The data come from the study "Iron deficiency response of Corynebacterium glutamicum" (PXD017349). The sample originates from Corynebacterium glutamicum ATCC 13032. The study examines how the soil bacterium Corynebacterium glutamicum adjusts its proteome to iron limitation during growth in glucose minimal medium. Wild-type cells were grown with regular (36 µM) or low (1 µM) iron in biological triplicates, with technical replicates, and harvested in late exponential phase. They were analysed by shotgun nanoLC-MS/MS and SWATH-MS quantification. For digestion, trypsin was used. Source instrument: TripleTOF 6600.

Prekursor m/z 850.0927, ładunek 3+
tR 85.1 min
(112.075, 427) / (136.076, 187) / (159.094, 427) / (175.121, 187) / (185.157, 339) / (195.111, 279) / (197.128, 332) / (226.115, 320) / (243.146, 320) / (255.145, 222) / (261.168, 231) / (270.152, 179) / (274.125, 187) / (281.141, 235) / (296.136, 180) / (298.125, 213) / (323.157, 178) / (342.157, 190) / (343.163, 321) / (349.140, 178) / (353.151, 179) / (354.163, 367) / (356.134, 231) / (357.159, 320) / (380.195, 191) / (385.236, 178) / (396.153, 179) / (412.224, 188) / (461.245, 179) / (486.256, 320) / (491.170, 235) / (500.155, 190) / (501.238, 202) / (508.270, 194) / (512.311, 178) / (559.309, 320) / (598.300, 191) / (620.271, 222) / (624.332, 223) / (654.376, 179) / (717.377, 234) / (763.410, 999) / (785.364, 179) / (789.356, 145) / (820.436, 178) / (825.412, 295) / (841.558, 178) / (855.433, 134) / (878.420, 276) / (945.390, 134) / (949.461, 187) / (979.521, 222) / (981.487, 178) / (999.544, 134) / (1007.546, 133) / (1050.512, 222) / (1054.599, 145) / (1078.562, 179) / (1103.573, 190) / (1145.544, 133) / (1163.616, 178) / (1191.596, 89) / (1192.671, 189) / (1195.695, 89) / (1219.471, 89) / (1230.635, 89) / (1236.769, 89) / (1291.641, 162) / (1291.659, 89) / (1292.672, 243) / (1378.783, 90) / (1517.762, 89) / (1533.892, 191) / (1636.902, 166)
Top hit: TSWQDVLTTPQQLATDGFSISPR, probability 90%
Modifications: none; Error: -1.7 ppm; Bond coverage: 7 of 22; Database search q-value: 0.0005; Organism: Corynebacterium glutamicum; Residues the ladder does not order: T1-Q11, A14-T15, G17-F18, S19-P22
Explained peaks: 159.094 (imm. W); 175.121 (y1); 255.145 (y2-17); 343.163 (internal QDV); 357.159 (b3-18); 559.309 (y5); 763.410 (y7); 878.420 (y8); 1050.512 (y10); 1078.562 (y20-18^2); 1163.616 (y11); 1291.659 (y12)